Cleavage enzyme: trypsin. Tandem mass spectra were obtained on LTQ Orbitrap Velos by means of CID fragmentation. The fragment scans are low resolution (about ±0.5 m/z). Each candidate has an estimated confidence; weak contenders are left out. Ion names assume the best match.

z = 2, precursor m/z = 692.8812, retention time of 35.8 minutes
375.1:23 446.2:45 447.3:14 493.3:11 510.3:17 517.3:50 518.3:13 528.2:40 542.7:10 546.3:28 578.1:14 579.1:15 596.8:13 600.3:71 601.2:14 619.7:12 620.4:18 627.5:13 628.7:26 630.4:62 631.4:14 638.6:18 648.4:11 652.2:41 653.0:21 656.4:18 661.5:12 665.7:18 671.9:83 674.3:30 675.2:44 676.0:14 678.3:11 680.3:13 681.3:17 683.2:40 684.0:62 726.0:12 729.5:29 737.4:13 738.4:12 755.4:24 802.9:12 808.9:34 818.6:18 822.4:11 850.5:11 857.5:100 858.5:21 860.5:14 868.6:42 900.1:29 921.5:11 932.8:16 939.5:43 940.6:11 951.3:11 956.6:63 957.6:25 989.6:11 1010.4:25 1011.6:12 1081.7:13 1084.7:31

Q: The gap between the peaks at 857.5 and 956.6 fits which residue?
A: The peaks are 99.1 apart, matching valine (V) with residue mass 99.1.

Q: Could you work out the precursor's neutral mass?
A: Applying (m/z − 1.00728) × 2 yields 1383.748 Da.

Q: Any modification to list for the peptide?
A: No reportable modification.

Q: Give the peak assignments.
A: 375.1 = y3; 446.2 = y4; 447.3 = y4 M+1; 510.3 = b6-H2O; 517.3 = y5; 518.3 = y5 M+1; 528.2 = b6; 630.4 = y6; 631.4 = y6 M+1; 656.4 = b7; 684.0 = prec-H2O^2+; 729.5 = y7; 737.4 = b8-H2O; 755.4 = b8; 850.5 = b9-H2O; 857.5 = y8; 858.5 = y8 M+1; 868.6 = b9; 921.5 = b10-H2O; 939.5 = b10; 940.6 = b10 M+1; 956.6 = y9; 957.6 = y9 M+1; 1081.7 = b12; 1084.7 = y10

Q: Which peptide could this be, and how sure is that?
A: GATAQVQVIAAAER
Certainty: very strong

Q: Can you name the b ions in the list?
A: b6, b7, b8, b9, b10 and b12.